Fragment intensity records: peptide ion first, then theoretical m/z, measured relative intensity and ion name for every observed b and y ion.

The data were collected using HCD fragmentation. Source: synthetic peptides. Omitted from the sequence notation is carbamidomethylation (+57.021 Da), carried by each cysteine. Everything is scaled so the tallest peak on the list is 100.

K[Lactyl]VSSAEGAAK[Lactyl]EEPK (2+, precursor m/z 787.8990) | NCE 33
1275.606|100 (y12)
901.463|34 (y8)
300.192|31 (b2)
702.367|25 (y5)
1030.505|24 (y9)
387.224|22 (b3)
1188.574|21 (y11)
1101.542|20 (y10)
244.166|19 (y2)
773.404|13 (y6)
1374.675|10 (y13)
502.251|9 (y4)
844.441|6 (y7)
147.113|5 (y1)
373.208|4 (y3)
545.293|1 (b5)
474.256|1 (b4)
674.336|1 (b6)
802.394|1 (b8)
873.431|1 (b9)

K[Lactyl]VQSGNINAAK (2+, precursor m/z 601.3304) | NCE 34
902.469|100 (y9)
774.410|80 (y8)
300.192|53 (b2)
403.230|35 (y4)
1001.537|31 (y10)
687.378|29 (y7)
428.250|17 (b3)
289.187|15 (y3)
218.150|13 (y2)
516.314|11 (y5)
147.113|10 (y1)
630.357|6 (y6)
686.347|6 (b6)
984.511|5 (b9)
799.431|3 (b7)
344.193|2 (y7 2+)
515.282|2 (b4)
492.759|2 (b9 2+)
913.474|1 (b8)
451.738|1 (y9 2+)
400.219|1 (b7 2+)

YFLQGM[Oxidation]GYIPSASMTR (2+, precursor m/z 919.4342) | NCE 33
1082.530|100 (y10)
311.139|96 (b2)
862.445|65 (y8)
175.119|45 (y1)
1286.587|37 (y12)
1025.508|28 (y9)
494.239|16 (y4)
424.223|12 (b3)
565.276|12 (y5)
1414.645|10 (y13)
652.308|10 (y6)
407.207|9 (y3)
1229.565|7 (y11)
276.167|4 (y2)

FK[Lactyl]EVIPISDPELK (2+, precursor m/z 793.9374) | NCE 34
898.488|100 (y8)
486.292|78 (y4)
477.234|69 (b3)
348.192|56 (b2)
1011.572|22 (y9)
576.303|22 (b4)
1239.683|18 (y11)
260.197|17 (y2)
688.351|12 (y6)
147.113|12 (y1)
1110.641|10 (y10)
601.319|5 (y5)

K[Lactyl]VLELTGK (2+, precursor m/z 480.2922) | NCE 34
660.393|100 (y6)
305.182|50 (y3)
418.266|33 (y4)
204.134|31 (y2)
759.461|29 (y7)
300.192|23 (b2)
547.309|23 (y5)
147.113|14 (y1)
413.276|9 (b3)
542.318|5 (b4)
655.403|1 (b5)

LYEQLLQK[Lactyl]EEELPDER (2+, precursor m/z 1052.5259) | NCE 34
304.162|100 (y2)
516.241|70 (y4)
1457.712|64 (y11)
1216.569|51 (y9)
175.119|43 (y1)
1344.628|42 (y10)
1016.453|36 (y8)
629.325|33 (y5)
277.155|25 (b2)
887.411|23 (y7)
1570.796|23 (y12)
647.340|19 (b5)
758.368|17 (y6)
534.256|16 (b4)
406.197|10 (b3)

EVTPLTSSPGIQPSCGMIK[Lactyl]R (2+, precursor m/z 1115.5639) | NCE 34
175.119|100 (y1)
229.118|53 (b2)
375.235|41 (y2)
676.381|28 (y5)
330.166|25 (b3)